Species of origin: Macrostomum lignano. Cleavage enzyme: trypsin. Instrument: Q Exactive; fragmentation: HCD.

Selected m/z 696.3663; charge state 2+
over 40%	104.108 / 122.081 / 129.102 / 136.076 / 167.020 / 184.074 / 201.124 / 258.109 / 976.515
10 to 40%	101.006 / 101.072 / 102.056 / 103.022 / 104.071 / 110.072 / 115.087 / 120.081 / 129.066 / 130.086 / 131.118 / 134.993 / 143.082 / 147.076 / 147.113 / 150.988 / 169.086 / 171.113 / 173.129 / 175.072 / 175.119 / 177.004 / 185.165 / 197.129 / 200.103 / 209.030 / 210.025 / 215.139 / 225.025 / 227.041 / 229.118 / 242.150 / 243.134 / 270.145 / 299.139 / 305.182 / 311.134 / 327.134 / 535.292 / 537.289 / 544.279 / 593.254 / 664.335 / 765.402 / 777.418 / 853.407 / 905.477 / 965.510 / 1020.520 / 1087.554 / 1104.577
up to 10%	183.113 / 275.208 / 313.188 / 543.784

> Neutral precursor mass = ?
A neutral mass of 1390.718 Da follows from (m/z − 1.00728) × 2.

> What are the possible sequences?
SSLQAQLEEMKK (confidence 99%)

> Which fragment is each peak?
101.072: immonium Q
102.056: immonium E
129.102: y1-H2O
130.086: y1-NH3
147.076: a2
147.113: y1
175.072: b2
270.145: b3-H2O
275.208: y2
535.292: y4
543.784: y9-H2O²⁺
544.279: y9-NH3²⁺
664.335: y5
777.418: y6
905.477: y7
976.515: y8
1087.554: y9-NH3
1104.577: y9

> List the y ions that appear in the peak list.
y1, y2, y4, y5, y6, y7, y8 and y9.

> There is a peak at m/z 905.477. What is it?
Peak at m/z 905.477, assigned y7: the last 7 residues (QLEEMKK), charge 1+.